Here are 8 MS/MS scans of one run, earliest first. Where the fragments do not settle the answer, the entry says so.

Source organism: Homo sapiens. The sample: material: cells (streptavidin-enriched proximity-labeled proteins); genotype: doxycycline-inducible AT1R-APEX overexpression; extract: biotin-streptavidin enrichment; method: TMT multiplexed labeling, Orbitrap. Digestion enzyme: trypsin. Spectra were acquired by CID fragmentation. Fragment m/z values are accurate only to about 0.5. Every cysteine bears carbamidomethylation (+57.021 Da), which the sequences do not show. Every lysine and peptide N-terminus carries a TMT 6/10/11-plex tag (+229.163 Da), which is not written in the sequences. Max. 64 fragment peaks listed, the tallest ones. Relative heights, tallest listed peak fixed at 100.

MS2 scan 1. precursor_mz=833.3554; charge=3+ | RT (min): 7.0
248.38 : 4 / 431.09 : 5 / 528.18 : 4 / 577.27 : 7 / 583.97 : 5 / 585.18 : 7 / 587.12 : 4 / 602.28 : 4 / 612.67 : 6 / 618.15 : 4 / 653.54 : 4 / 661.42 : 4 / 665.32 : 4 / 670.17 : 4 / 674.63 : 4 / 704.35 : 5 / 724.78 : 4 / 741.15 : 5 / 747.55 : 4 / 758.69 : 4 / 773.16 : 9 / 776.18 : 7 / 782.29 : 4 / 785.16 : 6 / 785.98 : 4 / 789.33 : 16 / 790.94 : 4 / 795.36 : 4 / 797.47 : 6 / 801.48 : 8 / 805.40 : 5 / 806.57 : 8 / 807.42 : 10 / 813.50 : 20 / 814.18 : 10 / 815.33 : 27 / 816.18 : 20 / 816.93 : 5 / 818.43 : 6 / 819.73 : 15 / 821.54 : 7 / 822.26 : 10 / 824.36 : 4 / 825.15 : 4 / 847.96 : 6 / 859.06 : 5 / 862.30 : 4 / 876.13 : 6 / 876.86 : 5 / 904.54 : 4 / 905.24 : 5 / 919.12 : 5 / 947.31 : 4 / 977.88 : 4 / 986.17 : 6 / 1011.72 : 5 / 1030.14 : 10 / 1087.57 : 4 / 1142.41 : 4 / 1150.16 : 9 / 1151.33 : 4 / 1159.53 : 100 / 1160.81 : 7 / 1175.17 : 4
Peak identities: nothing assigned
Proposed peptide: unassigned
Observed mass: 2497.044 Da

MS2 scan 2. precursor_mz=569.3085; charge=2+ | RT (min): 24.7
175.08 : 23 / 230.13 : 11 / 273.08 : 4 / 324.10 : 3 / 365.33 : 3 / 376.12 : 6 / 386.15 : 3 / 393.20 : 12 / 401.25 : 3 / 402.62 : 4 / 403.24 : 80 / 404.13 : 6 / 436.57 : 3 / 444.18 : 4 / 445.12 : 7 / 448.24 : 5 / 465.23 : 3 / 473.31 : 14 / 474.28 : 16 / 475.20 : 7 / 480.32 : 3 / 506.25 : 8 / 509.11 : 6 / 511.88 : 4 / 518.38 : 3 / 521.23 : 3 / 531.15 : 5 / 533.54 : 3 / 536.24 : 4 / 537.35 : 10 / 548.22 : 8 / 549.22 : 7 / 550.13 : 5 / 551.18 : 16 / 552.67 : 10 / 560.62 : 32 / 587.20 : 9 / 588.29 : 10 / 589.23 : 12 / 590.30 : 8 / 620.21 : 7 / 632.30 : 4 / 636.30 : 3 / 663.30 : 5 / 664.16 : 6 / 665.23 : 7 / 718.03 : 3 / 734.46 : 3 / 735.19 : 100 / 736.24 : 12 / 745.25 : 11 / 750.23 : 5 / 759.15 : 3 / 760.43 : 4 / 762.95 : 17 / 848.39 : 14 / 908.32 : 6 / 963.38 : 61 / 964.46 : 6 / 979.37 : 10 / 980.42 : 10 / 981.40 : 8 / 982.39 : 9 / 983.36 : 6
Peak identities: nothing assigned
Proposed peptide: not identified
Observed mass: 1136.602 Da

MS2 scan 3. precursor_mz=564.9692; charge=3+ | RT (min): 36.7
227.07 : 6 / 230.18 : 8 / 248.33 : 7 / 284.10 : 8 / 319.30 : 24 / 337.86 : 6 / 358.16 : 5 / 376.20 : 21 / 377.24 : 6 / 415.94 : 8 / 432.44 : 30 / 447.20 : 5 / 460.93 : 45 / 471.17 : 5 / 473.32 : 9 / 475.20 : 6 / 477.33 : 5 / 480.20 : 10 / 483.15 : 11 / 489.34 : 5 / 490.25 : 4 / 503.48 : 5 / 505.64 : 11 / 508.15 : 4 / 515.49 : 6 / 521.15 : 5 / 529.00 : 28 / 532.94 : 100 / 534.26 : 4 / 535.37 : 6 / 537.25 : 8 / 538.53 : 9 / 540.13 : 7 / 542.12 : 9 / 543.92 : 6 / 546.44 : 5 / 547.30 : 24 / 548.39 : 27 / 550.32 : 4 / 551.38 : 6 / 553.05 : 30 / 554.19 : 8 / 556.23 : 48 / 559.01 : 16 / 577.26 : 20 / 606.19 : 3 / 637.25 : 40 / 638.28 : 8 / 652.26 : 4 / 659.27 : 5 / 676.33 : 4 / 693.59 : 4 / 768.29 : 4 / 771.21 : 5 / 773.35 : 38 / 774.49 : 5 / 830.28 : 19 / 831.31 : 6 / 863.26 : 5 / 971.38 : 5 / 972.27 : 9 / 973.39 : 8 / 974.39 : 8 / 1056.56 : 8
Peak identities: 483.15 y5, 540.13 y6 +G, 637.25 y7 +P, 319.30 y7^2, 432.44 y9^2 +PE, 460.93 y10^2 +G, 577.26 b3 +EAF, 773.35 b5 +PV, 830.28 b6 +G, 1056.56 b8 +PE, 529.00 b8^2, 638.28 y7 13C, 774.49 b5 13C, 831.31 b6 13C
Proposed peptide: EAFPVGPEPGPPGGR, highly likely
Explained intensity: 35% | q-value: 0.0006 | Species: Homo sapiens | Observed mass: 1691.886 Da

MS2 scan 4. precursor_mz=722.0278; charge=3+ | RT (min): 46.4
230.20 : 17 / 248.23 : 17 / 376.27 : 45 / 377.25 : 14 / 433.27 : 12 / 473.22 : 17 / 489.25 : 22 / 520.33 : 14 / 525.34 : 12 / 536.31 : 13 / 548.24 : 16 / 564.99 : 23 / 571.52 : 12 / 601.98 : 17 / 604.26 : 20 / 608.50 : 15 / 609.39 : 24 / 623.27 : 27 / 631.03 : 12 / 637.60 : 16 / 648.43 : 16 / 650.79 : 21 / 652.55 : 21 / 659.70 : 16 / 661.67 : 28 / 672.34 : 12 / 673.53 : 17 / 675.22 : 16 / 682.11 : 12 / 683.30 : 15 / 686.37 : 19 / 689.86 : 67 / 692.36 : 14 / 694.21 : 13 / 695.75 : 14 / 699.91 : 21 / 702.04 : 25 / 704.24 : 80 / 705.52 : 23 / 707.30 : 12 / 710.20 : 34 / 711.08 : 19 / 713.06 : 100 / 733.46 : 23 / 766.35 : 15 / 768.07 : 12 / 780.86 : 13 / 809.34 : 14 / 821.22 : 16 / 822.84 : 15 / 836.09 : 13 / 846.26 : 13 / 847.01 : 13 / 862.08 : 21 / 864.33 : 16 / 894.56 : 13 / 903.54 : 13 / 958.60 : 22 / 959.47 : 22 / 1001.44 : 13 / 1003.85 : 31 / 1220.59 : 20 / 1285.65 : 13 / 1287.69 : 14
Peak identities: nothing assigned
Proposed peptide: unknown
Observed mass: 2163.062 Da

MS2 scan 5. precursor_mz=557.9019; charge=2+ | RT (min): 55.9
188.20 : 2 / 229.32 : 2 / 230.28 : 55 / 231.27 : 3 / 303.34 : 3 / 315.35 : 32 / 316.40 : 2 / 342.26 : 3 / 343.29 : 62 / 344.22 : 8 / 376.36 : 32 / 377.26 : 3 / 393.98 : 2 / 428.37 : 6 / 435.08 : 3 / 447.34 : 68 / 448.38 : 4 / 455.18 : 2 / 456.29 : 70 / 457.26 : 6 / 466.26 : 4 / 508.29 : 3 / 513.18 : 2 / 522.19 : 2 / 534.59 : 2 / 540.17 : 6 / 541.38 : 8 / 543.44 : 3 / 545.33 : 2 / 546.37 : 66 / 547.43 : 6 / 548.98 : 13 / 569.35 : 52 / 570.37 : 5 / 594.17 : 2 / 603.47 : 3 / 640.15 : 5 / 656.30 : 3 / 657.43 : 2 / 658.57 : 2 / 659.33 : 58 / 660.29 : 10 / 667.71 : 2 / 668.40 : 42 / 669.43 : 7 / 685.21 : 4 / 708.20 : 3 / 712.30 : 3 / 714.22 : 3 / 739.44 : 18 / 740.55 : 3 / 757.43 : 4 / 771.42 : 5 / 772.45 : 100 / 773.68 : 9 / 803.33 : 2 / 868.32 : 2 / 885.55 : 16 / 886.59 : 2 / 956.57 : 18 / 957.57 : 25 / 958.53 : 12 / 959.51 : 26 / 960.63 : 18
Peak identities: nothing assigned
Proposed peptide: no confident match
Observed mass: 1113.789 Da

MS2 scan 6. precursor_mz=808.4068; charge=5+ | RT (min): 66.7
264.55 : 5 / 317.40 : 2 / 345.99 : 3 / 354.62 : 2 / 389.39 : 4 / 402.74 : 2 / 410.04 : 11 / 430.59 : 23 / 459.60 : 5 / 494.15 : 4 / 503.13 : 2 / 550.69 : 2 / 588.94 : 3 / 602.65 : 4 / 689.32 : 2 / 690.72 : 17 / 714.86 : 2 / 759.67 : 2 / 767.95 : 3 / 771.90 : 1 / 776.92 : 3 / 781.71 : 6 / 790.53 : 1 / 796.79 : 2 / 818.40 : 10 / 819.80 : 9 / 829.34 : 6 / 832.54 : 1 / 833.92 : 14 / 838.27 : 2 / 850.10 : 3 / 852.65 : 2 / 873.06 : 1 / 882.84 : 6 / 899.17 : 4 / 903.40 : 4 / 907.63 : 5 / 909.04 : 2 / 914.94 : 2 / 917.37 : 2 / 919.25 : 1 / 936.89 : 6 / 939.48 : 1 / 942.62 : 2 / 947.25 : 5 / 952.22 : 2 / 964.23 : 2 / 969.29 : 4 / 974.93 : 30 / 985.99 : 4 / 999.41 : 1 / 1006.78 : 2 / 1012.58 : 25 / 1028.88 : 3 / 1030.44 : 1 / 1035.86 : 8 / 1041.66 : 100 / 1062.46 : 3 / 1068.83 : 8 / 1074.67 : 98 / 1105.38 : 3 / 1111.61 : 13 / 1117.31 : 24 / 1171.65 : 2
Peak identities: nothing assigned
Proposed peptide: unidentified
Observed mass: 4036.998 Da

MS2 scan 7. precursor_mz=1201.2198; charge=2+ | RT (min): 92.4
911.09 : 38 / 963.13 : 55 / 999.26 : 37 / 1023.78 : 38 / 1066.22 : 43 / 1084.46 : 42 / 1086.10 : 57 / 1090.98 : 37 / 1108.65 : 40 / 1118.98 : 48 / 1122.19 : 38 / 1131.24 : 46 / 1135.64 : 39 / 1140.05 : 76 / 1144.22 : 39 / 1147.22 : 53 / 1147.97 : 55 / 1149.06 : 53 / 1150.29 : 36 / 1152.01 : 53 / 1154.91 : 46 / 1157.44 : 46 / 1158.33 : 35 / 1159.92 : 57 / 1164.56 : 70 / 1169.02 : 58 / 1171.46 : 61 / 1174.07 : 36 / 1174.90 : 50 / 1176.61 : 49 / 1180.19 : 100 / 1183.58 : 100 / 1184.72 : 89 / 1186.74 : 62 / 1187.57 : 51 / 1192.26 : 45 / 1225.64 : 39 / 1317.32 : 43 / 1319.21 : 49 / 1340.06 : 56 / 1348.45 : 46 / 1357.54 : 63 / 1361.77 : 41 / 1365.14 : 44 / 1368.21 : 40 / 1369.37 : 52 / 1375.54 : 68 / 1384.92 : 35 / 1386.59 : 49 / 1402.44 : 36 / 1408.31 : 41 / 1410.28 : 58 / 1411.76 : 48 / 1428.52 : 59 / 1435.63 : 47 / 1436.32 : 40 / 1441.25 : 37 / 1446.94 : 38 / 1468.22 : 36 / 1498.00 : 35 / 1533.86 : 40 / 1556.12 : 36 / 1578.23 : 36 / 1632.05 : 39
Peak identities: nothing assigned
Proposed peptide: no confident match
Observed mass: 2400.425 Da

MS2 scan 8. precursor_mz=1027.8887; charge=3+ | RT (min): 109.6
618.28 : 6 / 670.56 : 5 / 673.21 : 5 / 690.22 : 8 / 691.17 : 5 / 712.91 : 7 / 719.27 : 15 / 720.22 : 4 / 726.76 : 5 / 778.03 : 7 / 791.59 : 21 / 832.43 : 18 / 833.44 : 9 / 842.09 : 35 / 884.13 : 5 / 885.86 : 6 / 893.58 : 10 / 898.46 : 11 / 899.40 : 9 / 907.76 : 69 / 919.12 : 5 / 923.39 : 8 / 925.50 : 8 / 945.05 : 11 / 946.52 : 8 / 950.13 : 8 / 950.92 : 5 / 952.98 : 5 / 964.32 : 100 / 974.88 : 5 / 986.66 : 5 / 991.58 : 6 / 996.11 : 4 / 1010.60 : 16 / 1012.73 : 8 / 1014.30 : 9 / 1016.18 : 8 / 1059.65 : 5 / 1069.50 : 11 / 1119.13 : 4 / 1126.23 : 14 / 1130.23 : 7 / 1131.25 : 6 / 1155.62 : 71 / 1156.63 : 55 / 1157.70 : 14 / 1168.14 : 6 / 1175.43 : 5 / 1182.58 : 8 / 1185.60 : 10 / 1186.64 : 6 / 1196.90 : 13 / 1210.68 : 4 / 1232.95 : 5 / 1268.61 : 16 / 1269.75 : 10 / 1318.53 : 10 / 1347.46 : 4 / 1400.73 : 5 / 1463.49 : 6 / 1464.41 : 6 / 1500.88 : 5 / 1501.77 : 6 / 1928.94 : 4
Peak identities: 618.28 y6, 719.27 y7 +T, 832.43 y8 +L, 1155.62 y11 +PLL, 1500.88 y14 +TML, 1196.90 y23^2, 1318.53 y25^2 +SR, 690.22 b4, 1185.60 b9, 726.76 b12^2 +PGL, 791.59 b13^2 +E, 842.09 b14^2 +T, 907.76 b15^2 +M, 964.32 b16^2 +L, 1012.73 b17^2 +P, 1069.50 b18^2 +L, 1182.58 b20^2 +LL, 673.21 b4-NH3, 898.46 b15-H2O^2 or y26^3, 1268.61 y12 or b22^2, 720.22 y7 13C, 833.44 y8 13C, 1156.63 y11 13C, 1186.64 b9 13C, 1501.77 y14 13C
Proposed peptide: CGSRPPPGFPGLETMLPLLLTAVSEGR, almost certain
Explained intensity: 66% | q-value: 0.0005 | Species: Homo sapiens | Observed mass: 3080.644 Da